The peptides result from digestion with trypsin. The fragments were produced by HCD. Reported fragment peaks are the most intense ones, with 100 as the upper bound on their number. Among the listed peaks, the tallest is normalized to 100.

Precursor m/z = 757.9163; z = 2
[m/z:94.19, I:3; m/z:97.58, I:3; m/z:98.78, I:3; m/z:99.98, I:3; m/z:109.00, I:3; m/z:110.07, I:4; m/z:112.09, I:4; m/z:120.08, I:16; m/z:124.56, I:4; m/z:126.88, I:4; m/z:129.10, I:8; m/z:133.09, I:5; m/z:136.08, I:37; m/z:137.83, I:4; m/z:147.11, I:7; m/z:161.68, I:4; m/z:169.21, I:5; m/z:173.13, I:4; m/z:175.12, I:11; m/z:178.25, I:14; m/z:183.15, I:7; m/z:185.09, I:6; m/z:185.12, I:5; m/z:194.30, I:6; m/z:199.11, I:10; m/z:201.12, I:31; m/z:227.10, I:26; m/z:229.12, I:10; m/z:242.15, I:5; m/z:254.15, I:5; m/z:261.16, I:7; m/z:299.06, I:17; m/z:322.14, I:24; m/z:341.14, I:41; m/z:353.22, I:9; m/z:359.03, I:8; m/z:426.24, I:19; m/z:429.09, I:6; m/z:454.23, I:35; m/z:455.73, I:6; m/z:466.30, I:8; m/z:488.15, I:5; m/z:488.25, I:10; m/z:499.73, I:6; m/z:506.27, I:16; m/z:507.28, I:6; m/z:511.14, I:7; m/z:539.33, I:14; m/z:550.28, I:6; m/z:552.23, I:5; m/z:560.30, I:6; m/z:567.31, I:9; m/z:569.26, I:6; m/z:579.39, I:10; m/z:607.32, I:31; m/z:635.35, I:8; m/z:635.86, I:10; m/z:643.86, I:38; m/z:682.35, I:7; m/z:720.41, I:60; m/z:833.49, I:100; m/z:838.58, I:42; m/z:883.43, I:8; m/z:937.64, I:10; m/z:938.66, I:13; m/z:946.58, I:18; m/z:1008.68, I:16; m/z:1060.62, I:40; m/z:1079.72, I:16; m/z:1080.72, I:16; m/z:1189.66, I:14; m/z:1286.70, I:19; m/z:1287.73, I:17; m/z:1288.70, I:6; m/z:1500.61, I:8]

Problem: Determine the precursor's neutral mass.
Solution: Multiplying (m/z − 1.00728) by 2 gives a neutral mass of 1513.818 Da.

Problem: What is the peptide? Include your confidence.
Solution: DLPENIILTSLMR
Conf.: very strong, 99%

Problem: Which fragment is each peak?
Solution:
- 112.09: Imm-R-NH3
- 175.12: y1
- 201.12: a2
- 229.12: b2
- 341.14: int. PEN
- 454.23: int. LPEN
- 506.27: y4
- 552.23: b5-NH3
- 567.31: int. PENII
- 569.26: b5
- 607.32: y5
- 635.35: y11-NH3^2+
- 635.86: y11-NH3^2+ iso1
- 643.86: y11^2+
- 682.35: b6
- 720.41: y6
- 833.49: y7
- 946.58: y8
- 1060.62: y9
- 1189.66: y10
- 1286.70: y11

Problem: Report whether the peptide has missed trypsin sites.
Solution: Missed sites: 0.

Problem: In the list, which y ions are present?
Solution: y1, y4, y5, y6, y7, y8, y9, y10 and y11.